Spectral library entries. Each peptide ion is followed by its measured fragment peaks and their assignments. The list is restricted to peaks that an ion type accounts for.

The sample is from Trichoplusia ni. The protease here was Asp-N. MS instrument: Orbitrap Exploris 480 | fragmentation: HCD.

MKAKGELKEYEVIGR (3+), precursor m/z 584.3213
(232.1415 0.345) = y2;
(260.1441 0.391) = b2;
(444.2912 0.315) = y4;
(573.3378 0.579) = y5;
(646.8506 0.483) = y11(2+);
(736.4013 0.534) = y6;
(746.4163 1.000) = y13(2+);
(758.4260 0.344) = b7;
(865.4473 0.876) = y7;
(1292.6838 0.342) = y11
Confidence: confident

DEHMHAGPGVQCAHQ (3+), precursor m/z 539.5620
(147.0768 0.771) = y1;
(155.0820 0.559) = int(GP);
(217.0819 0.310) = a2;
(284.1361 1.000) = y2;
(325.6219 0.418) = b5(2+);
(382.1360 0.953) = b3;
(389.6516 0.624) = b7(2+);
(420.1956 0.994) = y8(2+);
(458.1837 0.524) = y4;
(466.6881 0.887) = b9(2+);
(513.1770 0.346) = b4;
(569.2139 0.535) = y5-NH3;
(580.2527 0.279) = b11(2+);
(586.2419 0.590) = y5;
(650.2377 0.494) = b5;
(742.3316 0.605) = y7;
(778.2958 0.792) = b7;
(839.3895 0.439) = y8
Confidence: confident

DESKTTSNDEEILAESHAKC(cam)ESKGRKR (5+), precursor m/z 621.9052
(175.1192 0.130) = y1;
(185.1289 0.085) = int(LA);
(215.1397 0.082) = int(EI-CO);
(216.1337 0.078) = int(SK);
(217.0818 0.416) = a2;
(243.1346 0.087) = int(EI);
(245.0770 0.271) = b2;
(366.2366 0.072) = y6(2+);
(374.1196 0.084) = int(DEE);
(481.9268 0.084) = y12(3+);
(482.2586 0.095) = y12(3+) iso1;
(489.7060 0.072) = b9(2+);
(524.9388 0.169) = y13(3+);
(548.6188 0.726) = y14(3+);
(574.8210 0.119) = y9(2+);
(586.3127 1.000) = y15(3+);
(610.3381 0.138) = y10(2+);
(624.0080 0.396) = y16(3+);
(667.0190 0.198) = y17(3+);
(667.3563 0.270) = y17(3+) iso1;
(678.8669 0.111) = y11(2+);
(710.0359 0.083) = y18(3+);
(722.3842 0.166) = y12(2+);
(786.9062 0.296) = y13(2+);
(822.4225 0.477) = y14(2+);
(878.9629 0.251) = y15(2+);
(879.4684 0.317) = y15(2+) iso1;
(935.5068 0.081) = y16(2+);
(978.4042 0.149) = b9;
(1236.4779 0.082) = b11
Confidence: confident